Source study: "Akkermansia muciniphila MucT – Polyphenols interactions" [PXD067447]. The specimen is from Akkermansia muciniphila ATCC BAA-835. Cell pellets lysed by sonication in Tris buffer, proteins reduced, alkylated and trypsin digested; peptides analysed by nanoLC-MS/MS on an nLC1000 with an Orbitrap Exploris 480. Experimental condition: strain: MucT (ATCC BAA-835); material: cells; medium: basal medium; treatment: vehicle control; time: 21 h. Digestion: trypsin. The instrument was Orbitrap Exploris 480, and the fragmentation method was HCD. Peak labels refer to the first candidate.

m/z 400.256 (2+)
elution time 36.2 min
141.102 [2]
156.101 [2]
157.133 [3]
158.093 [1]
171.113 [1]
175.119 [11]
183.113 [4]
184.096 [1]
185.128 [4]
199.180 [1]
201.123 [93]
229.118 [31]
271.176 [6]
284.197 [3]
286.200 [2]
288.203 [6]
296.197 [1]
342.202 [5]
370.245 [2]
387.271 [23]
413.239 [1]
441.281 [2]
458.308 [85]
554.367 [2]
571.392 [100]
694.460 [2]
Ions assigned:
- y1, 175.119
- y2, 288.203
- y3, 387.271
- y4, 458.308
- y5, 571.392
- y5++, 286.200
- b2, 229.118
- b3, 342.202
- b4, 413.239
- y1-NH3, 158.093
- y2-NH3, 271.176
- y3-NH3, 370.245
- y4-NH3, 441.281
- y5-NH3, 554.367
- a2, 201.123
- internal LA-CO, 157.133
- internal AV, 171.113
- internal LA, 185.128
- internal LAV, 284.197
Peptide matches: {"DLLAVLR": "firm"}
Modifications: none
Elemental formula: C36H66N10O10
Explained intensity: 96%
Bonds covered: 5 of 6
Organism: Akkermansia muciniphila
Neutral mass: 798.497 Da